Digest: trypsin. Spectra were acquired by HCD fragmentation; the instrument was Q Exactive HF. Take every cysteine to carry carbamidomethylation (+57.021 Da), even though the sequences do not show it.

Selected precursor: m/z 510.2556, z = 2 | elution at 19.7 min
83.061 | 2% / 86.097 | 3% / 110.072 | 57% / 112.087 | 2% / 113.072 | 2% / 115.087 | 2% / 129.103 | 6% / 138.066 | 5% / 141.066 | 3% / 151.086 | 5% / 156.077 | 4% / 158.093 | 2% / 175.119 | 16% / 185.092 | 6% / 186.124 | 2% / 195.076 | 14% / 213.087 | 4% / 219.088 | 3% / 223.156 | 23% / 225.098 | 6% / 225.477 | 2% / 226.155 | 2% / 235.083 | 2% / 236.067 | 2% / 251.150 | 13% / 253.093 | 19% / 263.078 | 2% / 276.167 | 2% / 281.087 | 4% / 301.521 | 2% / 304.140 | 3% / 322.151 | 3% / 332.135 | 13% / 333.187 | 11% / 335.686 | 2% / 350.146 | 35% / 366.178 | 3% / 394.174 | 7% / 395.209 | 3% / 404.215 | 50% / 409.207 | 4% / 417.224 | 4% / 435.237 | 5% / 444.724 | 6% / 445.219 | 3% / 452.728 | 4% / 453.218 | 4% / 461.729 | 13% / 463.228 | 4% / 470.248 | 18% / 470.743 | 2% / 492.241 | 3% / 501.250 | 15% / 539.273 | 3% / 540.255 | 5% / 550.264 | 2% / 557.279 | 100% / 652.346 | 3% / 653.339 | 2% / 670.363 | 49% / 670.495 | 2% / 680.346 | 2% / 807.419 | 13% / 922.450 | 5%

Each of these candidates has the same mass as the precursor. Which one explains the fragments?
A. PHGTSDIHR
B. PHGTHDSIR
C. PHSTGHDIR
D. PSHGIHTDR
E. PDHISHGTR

E, PDHISHGTR.

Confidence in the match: very strong
Peak assignments: y5 = 557.279; Imm-H = 110.072; y7²⁺ = 404.215; y6 = 670.363; b3 = 350.146; internal-HI-CO = 223.156; internal-DH = 253.093; y4 = 470.248; y1 = 175.119; precursor-H2O²⁺ = 501.250; b2-H2O = 195.076; b3-H2O = 332.135; internal-HI = 251.150; y8²⁺ = 461.729; y7 = 807.419; y3 = 333.187; internal-SH = 225.098; a2 = 185.092; y8 = 922.450; a4 = 435.237; y5-NH3 = 540.255; y8-H2O²⁺ = 452.728; y4-NH3 = 453.218; b4 = 463.228; b2 = 213.087; internal-DHI = 366.178; a3 = 322.151; y7-H2O²⁺ = 395.209; b4-H2O = 445.219; Imm-L/I = 86.097; y5-H2O = 539.273; y6²⁺ = 335.686; y2 = 276.167; y1-NH3 = 158.093; b5 = 550.264; y6-NH3 = 653.339; Imm-R-NH3 = 112.087